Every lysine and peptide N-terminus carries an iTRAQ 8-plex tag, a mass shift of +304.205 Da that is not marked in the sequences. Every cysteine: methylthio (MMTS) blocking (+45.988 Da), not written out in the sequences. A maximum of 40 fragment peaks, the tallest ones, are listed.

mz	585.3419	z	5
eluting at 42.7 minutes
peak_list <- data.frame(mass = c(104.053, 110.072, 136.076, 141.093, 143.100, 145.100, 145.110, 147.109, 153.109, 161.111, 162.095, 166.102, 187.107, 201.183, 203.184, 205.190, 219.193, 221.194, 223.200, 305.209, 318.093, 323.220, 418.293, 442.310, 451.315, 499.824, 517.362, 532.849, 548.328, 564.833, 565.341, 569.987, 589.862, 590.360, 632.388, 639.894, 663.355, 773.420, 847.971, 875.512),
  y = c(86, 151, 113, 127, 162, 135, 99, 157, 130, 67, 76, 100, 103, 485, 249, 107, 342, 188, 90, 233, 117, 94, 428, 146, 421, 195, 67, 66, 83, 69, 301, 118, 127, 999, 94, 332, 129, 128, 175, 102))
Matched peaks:
| m/z | ion |
|---|---|
| 104.053 | imm. M |
| 187.107 | internal-VS |
| 305.209 | tag ion |
| 318.093 | internal-SDD |
| 418.293 | b1 |
| 442.310 | y2 2+ |
| 451.315 | y1 |
| 499.824 | y3 2+ |
| 517.362 | b2 |
| 532.849 | b4 2+ |
| 548.328 | internal-DK |
| 565.341 | y4 2+ |
| 590.360 | b5 2+ |
| 632.388 | b3 |
| 639.894 | b6 2+ |
| 663.355 | internal-DKD |
| 773.420 | y8 2+ |
| 847.971 | b10 2+ |
Top candidate: LVDKDVVSDDVMDKK
Estimated confidence: 0.99
Theoretical neutral mass: 2921.6818 Da; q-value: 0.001; Species: Trichinella pseudospiralis; Order not shown by the fragments: S8-D10

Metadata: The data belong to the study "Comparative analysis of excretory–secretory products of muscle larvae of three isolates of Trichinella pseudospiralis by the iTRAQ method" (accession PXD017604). This one is from Trichinella pseudospiralis. Experimental condition: material: excretory-secretory products of muscle larvae; time: muscle larva stage; isolates mixed: USA, Australia, Russia (2 channels each). Proteolysis was carried out with trypsin. The instrument in this experiment was Q Exactive.